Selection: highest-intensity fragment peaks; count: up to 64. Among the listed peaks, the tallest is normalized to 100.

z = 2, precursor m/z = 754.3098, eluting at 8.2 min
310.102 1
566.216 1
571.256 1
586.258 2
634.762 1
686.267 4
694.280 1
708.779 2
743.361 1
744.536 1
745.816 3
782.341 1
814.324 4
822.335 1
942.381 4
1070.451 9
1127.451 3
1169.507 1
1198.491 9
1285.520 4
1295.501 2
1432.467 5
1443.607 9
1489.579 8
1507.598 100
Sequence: PDSRDDQQQGASM[+15.9949]G (confidence 0.99)
Modified residues: oxidation on M13; Molecular formula: C56H90N20O27S; Calculated monoisotopic mass: 1506.6005 Da; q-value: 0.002; Measured neutral mass: 1506.605 Da
Peaks accounted for:
  310.102 y3+
  566.216 y6+
  571.256 b5+
  634.762 b12-NH3++
  686.267 b6+
  694.280 y7+
  814.324 b7+
  822.335 y8+
  942.381 b8+
  1070.451 b9+
  1127.451 b10+
  1198.491 b11+
  1285.520 b12+
  1295.501 y12+
  1507.598 p+

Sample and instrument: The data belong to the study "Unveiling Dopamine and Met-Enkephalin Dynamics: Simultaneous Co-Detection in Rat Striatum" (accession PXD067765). This sample is of Rattus norvegicus origin. Released neuropeptides captured on C18 microbeads placed on striatal slices, eluted and analysed by nanoLC-nanoESI-TIMS-MS/MS on a Bruker timsTOF Pro 2. Recorded for this sample: material: striatal slice releasate; extract: C18 microbead capture. Was there a digestion step? No, the peptides were measured without protease treatment. Which instrument? timsTOF Pro 2.